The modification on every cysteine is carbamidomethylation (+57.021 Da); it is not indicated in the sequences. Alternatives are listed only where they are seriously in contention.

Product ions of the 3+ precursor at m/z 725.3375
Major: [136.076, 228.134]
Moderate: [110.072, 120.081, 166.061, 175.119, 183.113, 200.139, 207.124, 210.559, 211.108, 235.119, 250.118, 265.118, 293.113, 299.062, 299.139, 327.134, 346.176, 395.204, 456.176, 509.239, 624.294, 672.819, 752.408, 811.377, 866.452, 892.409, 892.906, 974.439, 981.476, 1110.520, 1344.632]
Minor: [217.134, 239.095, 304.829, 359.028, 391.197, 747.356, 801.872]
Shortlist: {"LNYYEFPHEDNPFLGYR": "99%"}
PTMs: none
Elemental formula: C103H136N24O29
Monoisotopic mass: 2172.9905 Da
Measured neutral mass: 2172.991 Da
Stretches of unproven order: L1-N2, Y4-F6, P12-L14, G15-Y16
Ions assigned: 110.072 (imm H) | 120.081 (imm F) | 136.076 (imm Y) | 175.119 (y1) | 200.139 (a2) | 207.124 (int PH-CO) | 211.108 (b2-NH3) | 228.134 (b2) | 235.119 (int PH) | 265.118 (int YE-CO) | 293.113 (int YE) | 299.139 (int YY-CO) | 327.134 (int YY) | 391.197 (b3) | 395.204 (y3) | 456.176 (int YYE) | 624.294 (y10++) | 672.819 (y11++) | 752.408 (y6) | 801.872 (y13-H2O++) | 866.452 (y7) | 892.409 (y14++) | 892.906 (y14++ isotope) | 981.476 (y8) | 1110.520 (y9) | 1344.632 (y11)

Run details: Proteins were cut into peptides with trypsin. The mass spectrometer used for acquisition was Q Exactive.